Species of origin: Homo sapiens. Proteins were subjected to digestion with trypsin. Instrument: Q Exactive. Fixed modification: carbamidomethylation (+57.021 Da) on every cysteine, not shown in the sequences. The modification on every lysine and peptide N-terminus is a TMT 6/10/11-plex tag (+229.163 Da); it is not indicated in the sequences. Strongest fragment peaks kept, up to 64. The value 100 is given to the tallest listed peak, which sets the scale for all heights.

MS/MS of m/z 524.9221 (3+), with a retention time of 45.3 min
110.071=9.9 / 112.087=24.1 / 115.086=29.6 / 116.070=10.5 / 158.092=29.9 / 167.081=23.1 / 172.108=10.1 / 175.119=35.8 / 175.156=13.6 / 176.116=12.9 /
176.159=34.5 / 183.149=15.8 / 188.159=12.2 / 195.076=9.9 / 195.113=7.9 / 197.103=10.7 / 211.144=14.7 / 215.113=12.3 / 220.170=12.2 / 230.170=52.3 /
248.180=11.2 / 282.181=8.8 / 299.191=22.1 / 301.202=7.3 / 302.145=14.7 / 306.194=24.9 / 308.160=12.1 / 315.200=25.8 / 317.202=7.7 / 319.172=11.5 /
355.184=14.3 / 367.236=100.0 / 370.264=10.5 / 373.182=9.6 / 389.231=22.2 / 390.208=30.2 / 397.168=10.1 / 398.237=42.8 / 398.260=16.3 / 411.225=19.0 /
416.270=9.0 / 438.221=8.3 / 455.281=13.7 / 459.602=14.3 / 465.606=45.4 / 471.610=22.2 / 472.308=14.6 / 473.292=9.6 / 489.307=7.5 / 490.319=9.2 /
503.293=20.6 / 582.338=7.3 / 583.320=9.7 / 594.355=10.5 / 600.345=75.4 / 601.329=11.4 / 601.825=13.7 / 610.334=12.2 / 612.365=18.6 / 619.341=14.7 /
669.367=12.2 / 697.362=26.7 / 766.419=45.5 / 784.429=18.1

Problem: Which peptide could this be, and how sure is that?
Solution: S[Phospho]VGRPS[Phospho]PLASGR, probability 99%

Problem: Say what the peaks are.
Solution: 600.345 (y6) | 230.170 (whole tag) | 766.419 (y8-H3PO4) | 175.119 (y1) | 390.208 (y4) | 158.092 (y1-NH3) | 306.194 (b4-H3PO4^2) | 112.087 (immonium R-NH3) | 503.293 (y5) | 398.260 (b2-H3PO4) | 302.145 (y3-NH3) | 355.184 (b4^2) | 455.281 (b3-H3PO4) | 215.113 (y2-NH3) | 669.367 (y7-H3PO4) | 319.172 (y3) | 397.168 (b1) | 583.320 (y6-NH3) | 373.182 (y4-NH3) | 282.181 (internal PLA) | 438.221 (b6-H3PO4^2) | 582.338 (y6-H2O)

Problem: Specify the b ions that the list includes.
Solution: b1 and b4.

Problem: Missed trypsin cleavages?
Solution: No, none.

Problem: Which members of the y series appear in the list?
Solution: y1, y3, y4, y5 and y6.

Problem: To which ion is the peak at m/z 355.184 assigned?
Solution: Assignment for m/z 355.184: b4^2, i.e. the first 4 residues (SVGR), charge 2+.